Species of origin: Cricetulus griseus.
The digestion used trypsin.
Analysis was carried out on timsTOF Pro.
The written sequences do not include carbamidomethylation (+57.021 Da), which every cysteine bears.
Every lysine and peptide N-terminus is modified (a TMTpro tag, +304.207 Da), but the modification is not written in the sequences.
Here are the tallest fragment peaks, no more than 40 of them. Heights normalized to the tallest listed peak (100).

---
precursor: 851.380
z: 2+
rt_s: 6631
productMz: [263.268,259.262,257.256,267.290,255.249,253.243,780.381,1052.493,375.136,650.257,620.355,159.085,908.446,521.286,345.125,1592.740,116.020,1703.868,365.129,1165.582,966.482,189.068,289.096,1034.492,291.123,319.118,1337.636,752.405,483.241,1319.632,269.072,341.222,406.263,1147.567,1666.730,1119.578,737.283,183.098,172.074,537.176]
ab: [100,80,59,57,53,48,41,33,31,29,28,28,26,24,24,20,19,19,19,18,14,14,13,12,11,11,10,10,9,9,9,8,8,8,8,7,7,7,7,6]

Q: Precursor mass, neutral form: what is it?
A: 1700.745 Da, found by subtracting 1.00728 from the m/z and multiplying the difference by 2.

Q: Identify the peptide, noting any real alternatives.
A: TDVCQGSLGDCW
Confidence: 99%

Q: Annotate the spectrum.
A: 780.381 b4 | 1052.493 b7 | 650.257 y5 | 620.355 b3 | 908.446 b5 | 521.286 b2 | 365.129 y2 | 1165.582 b8 | 1034.492 b7-H2O | 1337.636 b10 | 1319.632 b10-H2O | 406.263 b1 | 1147.567 b8-H2O | 737.283 y6 | 537.176 y4

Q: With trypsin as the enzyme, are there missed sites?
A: It has none.

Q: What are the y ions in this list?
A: y2, y4, y5 and y6.

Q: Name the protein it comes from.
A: Calpain-1 catalytic subunit (I79_024883, G3ILW1), residues 105 to 116 (other genes whose proteins hold it: 1).